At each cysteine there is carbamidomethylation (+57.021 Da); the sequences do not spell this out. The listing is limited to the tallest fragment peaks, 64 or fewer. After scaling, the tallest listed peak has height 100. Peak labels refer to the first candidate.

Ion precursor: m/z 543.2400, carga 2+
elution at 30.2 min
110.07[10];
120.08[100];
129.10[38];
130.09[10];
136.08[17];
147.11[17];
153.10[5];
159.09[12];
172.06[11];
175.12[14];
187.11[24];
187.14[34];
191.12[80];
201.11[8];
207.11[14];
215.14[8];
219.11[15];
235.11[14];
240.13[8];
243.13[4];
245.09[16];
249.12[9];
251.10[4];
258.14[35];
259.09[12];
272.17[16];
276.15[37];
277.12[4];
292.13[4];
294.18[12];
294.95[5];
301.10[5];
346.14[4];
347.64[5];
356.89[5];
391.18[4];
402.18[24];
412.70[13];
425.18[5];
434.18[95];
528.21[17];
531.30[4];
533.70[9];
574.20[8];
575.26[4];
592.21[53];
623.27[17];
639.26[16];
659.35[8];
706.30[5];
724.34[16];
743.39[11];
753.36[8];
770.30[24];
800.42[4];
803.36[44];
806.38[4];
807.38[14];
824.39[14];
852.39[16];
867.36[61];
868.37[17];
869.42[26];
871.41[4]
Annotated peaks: y1 (147.11), y2 (276.15), y3 (391.18), y5 (623.27), y6 (770.30), y7 (867.36), y7^2 (434.18), b2 (219.11), y1-H2O (129.10), y1-NH3 (130.09), y2-H2O (258.14), y6-CH4SO (706.30), y7-CH4SO (803.36), y7-CH4SO^2 (402.18), y7-H2O^2 (425.18), b2-H2O (201.11), a2 (191.12), PM[Oxidation] internal (245.09), PM[Oxidation]T internal (346.14), PM[Oxidation]TMD internal (592.21), imm F (120.08)
Possible sequences:
#1 AFPM[Oxidation]TMDEK (prob. 60%)
#2 AFPMTM[Oxidation]DEK (prob. 30%)
Same sequence; the site is what is uncertain.
Organism: Homo sapiens
Observed mass: 1084.465 Da

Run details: Species: Homo sapiens. Proteolysis was carried out with trypsin. Spectra were acquired by HCD fragmentation.